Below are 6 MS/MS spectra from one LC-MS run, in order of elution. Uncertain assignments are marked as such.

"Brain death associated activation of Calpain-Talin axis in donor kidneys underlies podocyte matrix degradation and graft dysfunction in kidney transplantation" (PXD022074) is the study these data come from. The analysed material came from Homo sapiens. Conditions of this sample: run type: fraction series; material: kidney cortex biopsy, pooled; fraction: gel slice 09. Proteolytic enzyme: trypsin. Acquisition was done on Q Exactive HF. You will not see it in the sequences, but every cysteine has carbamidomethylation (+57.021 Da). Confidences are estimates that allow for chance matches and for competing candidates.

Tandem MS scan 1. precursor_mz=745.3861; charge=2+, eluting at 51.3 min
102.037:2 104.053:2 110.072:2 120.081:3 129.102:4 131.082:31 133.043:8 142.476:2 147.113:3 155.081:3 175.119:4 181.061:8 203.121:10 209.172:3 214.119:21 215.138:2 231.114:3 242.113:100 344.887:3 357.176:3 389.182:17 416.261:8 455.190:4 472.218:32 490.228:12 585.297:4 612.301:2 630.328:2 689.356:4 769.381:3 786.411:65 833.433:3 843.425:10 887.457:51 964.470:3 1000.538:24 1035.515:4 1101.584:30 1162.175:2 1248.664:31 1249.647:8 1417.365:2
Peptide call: (+26)-SQFTITPGSEQIR
How sure: 0.85
Competing matches: n/a
Precursor mass error: +0.3 ppm; Protein match: Aconitate hydratase, mitochondrial (ACO2, Q99798)
Peak labels: 120.08 is imm(F), 155.08 is int. PG, 175.12 is y1, 214.12 is a2, 215.14 is int. TI, 242.11 is b2, 389.18 is b3, 416.26 is y3, 472.22 is b4-18, 490.23 is b4, 585.30 is b5-18, 612.30 is int. PGSEQI, 689.36 is y6, 769.38 is y7-17, 786.41 is y7, 887.46 is y8, 1000.54 is y9, 1101.58 is y10, 1248.66 is y11

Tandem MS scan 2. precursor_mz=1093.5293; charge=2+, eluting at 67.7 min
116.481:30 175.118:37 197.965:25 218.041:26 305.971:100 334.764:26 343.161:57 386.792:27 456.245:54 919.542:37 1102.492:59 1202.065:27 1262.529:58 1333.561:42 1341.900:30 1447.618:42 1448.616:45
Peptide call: unidentified

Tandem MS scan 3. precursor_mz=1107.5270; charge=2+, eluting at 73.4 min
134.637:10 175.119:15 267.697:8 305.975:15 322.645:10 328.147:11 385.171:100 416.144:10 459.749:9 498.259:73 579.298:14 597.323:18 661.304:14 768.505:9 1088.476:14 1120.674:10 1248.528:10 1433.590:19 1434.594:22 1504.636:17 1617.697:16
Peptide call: (ac)-DLGGIVLANACGPCIGQWDR
How sure: 0.90
Competing matches: n/a
Precursor mass error: +1.7 ppm; Protein match: Aconitate hydratase, mitochondrial (ACO2, Q99798)
Peak labels: 175.12 is y1, 328.15 is b3, 385.17 is b4, 498.26 is b5, 597.32 is b6, 661.30 is y5, 1088.48 is y9, 1248.53 is y10, 1433.59 is y12, 1434.59 is y12+i, 1504.64 is y13, 1617.70 is y14

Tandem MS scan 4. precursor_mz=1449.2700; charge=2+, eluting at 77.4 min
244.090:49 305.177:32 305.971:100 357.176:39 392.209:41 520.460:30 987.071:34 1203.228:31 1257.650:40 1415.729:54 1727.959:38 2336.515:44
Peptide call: DQLSVLENGVDIVVGTPGRLDDLVSTGK at M+1
How sure: 0.45
Competing matches: DQLSVLEN(deam)GVDIVVGTPGRLDDLVSTGK 0.15
Peak labels (top candidate): 244.09 is b2, 305.18 is y3, 357.18 is b3, 392.21 is y4, 1415.73 is y14

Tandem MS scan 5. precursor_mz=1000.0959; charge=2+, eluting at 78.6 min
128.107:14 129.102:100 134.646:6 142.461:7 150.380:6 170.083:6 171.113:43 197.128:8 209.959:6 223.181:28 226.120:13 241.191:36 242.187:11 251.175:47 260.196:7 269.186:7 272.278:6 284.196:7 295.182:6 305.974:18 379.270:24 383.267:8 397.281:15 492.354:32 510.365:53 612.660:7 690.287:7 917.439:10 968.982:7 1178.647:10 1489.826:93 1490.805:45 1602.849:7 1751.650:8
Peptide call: (ac)-LLKIPVDTYNNILTVLK
How sure: 0.35
Competing matches: n/a
Peak labels: 128.11 is a1, 129.10 is y1-18, 197.13 is int. PV, 241.19 is a2, 242.19 is y2-18, 251.18 is b2-18, 260.20 is y2, 269.19 is b2, 379.27 is b3-18, 397.28 is b3, 492.35 is b4-18, 510.37 is b4, 1489.83 is y13

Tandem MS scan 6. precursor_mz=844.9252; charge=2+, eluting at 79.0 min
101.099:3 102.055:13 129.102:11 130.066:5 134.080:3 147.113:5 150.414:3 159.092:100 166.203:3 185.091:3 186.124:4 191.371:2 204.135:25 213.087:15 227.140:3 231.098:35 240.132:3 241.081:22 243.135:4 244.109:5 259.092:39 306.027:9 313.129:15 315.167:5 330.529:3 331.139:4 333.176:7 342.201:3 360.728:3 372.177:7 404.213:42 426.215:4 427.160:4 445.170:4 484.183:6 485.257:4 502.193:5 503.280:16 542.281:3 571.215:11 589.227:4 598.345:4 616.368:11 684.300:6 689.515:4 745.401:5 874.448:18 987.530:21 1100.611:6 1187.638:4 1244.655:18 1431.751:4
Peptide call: (ac)-SEWGSLLEELVAEGK
How sure: 0.75
Competing matches: n/a
Peak labels: 102.06 is a1, 129.10 is y1-18, 147.11 is y1, 159.09 is imm(W), 186.12 is y2-18, 204.14 is y2, 231.10 is a2, 241.08 is b2-18, 243.14 is int. LE, 244.11 is int. WG, 259.09 is b2, 313.13 is int. WGS-18, 315.17 is y3-18, 331.14 is int. WGS, 333.18 is y3, 342.20 is int. ELV, 372.18 is int. LEE, 404.21 is y4, 427.16 is b3-18, 445.17 is b3, 484.18 is b4-18, 485.26 is y9-18^2, 502.19 is b4, 503.28 is y5, 571.22 is b5-18, 589.23 is b5, 598.35 is y6-18, 616.37 is y6, 684.30 is b6-18, 745.40 is y7, 874.45 is y8, 987.53 is y9, 1100.61 is y10, 1187.64 is y11, 1244.66 is y12